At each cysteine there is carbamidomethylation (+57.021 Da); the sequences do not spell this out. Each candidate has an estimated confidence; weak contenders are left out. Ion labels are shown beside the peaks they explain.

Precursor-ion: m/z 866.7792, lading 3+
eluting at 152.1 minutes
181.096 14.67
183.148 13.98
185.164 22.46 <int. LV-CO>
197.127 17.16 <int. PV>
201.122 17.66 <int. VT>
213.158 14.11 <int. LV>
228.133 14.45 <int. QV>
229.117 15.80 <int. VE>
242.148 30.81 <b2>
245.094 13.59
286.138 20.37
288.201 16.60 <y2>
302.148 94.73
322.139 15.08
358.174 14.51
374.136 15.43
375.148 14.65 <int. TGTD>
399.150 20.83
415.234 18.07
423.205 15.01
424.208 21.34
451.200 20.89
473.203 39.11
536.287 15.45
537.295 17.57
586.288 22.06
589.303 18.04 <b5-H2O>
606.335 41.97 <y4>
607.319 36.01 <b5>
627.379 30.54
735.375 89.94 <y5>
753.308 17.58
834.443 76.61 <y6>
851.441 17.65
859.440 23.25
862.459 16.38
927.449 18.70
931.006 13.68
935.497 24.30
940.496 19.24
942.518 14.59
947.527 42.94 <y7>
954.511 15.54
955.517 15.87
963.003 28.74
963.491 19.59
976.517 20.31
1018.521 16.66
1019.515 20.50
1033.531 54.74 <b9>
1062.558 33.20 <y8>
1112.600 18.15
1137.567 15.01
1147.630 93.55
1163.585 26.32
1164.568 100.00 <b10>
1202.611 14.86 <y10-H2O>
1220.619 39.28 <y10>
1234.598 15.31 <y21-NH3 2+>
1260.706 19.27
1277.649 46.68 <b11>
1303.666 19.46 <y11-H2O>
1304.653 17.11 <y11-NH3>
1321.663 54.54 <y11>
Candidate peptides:
* LQVEHPVTEMITGTDLVEW[Trp->Kynurenin]QLR, probability 0.85
Elemental formula: C114H184N30O37S
Share of listed intensity explained: 49%
Protein's organism: Mus musculus

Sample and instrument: Source organism: Mus musculus. The proteins had been digested by trypsin. Mass spectrometer: Q Exactive. Fragmentation method: HCD.